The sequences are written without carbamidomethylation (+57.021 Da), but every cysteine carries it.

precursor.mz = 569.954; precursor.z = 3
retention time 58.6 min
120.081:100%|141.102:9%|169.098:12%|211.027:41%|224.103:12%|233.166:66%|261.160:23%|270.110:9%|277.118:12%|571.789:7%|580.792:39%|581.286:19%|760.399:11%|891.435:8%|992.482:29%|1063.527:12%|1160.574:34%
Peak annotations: 760.399 = y6, 891.435 = y7, 992.482 = y8, 1063.527 = y9, 1160.574 = y10, 580.792 = y10++, 261.160 = b2, 571.789 = y10-H2O++, 233.166 = a2, 141.102 = int. PA-CO, 169.098 = int. PA, 277.118 = int. FE, 120.081 = Imm-F
Rank 1: LFEGTPATMFHSLEK, probability 90%
Chemical formula: C78H118N18O23S; Calculated mass: 1706.8338 Da; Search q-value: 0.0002; Species: Brucella abortus; Measured neutral mass: 1706.840 Da

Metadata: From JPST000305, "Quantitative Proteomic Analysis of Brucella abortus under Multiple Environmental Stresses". Species of origin: Brucella abortus. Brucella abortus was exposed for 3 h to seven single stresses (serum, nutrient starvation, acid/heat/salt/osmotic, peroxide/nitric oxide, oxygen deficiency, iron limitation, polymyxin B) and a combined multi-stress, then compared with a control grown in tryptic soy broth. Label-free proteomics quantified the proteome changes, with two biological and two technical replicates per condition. The sample: strain: 104-M; material: cells. The digest was prepared with trypsin. What were the spectra measured on? Q Exactive.